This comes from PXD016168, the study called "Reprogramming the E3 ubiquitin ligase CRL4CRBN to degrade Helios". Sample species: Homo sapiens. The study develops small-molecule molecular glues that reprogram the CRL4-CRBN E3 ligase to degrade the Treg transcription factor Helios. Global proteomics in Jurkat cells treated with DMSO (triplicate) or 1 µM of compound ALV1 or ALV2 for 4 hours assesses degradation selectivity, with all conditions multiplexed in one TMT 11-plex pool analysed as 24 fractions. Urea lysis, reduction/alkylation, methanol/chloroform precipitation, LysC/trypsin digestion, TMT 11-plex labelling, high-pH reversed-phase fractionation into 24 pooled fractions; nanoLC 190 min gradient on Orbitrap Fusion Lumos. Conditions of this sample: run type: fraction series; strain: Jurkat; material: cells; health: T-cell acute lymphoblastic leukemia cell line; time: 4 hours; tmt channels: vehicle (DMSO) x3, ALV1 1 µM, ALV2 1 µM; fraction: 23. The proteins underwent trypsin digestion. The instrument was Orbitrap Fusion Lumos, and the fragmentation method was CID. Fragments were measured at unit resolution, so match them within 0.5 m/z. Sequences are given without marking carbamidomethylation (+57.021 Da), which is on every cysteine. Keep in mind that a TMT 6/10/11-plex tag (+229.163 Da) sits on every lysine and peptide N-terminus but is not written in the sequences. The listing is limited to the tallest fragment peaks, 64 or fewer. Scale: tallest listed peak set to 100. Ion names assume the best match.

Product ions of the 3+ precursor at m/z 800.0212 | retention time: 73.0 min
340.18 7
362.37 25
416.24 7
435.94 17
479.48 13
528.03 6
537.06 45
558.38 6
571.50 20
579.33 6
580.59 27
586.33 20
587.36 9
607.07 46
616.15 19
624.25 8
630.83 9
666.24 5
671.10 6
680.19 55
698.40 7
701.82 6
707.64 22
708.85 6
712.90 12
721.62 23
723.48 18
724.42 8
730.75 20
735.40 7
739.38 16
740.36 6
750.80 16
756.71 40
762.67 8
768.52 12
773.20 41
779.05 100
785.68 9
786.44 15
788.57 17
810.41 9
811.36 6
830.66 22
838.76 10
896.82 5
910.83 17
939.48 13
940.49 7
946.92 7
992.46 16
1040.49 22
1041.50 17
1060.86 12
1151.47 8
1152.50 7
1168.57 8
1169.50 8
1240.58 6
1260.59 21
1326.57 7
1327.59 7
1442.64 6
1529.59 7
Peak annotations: y3 (416.24), y4 (579.33), y5 (739.38), y6 (810.41), y7 (939.48), y8 (1040.49), y9 (1168.57), y11 (1326.57), y14++ (838.76), b4 (586.33), b5 (723.48), b5++ (362.37), b6++ (435.94), b7++ (479.48), b8++ (537.06), b9++ (580.59), b10++ (616.15), b11++ (680.19), b12++ (730.75), b14++ (830.66), b15++ (910.83), b17++ (1060.86), b17+++ (707.64), b18+++ (756.71), y9-NH3 (1151.47), b9-H2O++ (571.50), b10-H2O++ (607.07), b11-H2O++ (671.10), b12-NH3 (1442.64), a4 (558.38), y12++ or b12-H2O++ (721.62), b4 iso1 (587.36), b5 iso1 (724.42), y5 iso1 (740.36), y7 iso1 (940.49), y8 iso1 (1041.50)
Candidates, best first:
- GMPAHFSDSAQTEACYHM[Oxidation]L: 0.99
Elemental formula: C99[13C]4H153N26[15N]O33S3; Precursor error: +1.1 ppm; Explained intensity: 62%; Cleavages seen: 15 of 18; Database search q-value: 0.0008; Protein: Fermitin family homolog 3 (FERMT3, Q86UX7); Residues: 180-198; Taxon: Homo sapiens; Precursor neutral mass: 2397.042 Da; Specificity: one end was not made by the enzyme; Order taken from the database: G1-A4